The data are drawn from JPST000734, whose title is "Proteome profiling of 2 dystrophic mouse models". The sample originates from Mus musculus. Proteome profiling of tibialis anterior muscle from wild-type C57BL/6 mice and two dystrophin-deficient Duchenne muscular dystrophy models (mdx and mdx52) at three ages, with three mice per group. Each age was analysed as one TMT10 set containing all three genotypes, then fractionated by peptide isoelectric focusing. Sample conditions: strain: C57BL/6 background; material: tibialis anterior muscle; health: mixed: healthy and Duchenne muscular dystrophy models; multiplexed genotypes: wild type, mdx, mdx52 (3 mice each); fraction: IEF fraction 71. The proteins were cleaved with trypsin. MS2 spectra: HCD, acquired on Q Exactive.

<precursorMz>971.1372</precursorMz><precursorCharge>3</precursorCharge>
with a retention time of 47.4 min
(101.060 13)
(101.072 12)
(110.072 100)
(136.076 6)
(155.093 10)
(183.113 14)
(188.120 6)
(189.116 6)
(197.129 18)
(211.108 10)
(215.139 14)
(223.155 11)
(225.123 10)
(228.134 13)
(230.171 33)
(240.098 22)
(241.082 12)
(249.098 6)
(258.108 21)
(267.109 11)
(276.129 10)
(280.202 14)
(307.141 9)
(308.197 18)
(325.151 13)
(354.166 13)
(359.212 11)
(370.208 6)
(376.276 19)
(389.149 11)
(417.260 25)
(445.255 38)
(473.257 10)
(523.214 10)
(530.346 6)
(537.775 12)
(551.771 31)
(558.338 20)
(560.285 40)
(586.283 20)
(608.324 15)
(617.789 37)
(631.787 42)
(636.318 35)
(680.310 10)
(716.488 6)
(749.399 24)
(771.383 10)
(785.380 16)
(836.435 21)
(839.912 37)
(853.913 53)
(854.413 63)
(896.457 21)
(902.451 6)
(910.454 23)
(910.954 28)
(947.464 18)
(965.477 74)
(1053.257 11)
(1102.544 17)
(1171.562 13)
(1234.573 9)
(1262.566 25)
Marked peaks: b1 = 359.212 | b2 = 473.257 | b3 = 636.318 | b4 = 749.399 | b5 = 836.435 | b6 = 965.477 | b7 = 1102.544 | b7²⁺ = 551.771 | b8 = 1262.566 | b8²⁺ = 631.787 | b9²⁺ = 680.310 | b11²⁺ = 785.380 | b12²⁺ = 853.913 | b13²⁺ = 910.454 | b6-H2O = 947.464 | a3 = 608.324 | a8 = 1234.573 | int(VQ) = 228.134 | int(QE-H2O) = 240.098 | int(EH-H2O) = 249.098 | int(QE) = 258.108 | int(EH) = 267.109 | int(PPL) = 308.197 | int(P[+15.9949]GSM) = 389.149 | int(PPLH) = 445.255 | int(PPLHI) = 558.338 | immonium Q = 101.072 | immonium H = 110.072 | immonium Y = 136.076 | tag ion = 230.171 | b12²⁺+i = 854.413 | b13²⁺+i = 910.954
Putative peptide: [+229.1629]-ENYLSEHC[+57.0215]PPLHIP[+15.9949]GSMSEVQEL (medium) / [+229.1629]-ENYLSEHC[+57.0215]PPLHIPGSM[+15.9949]SEVQEL (very low)
Neutral mass: 2910.390 Da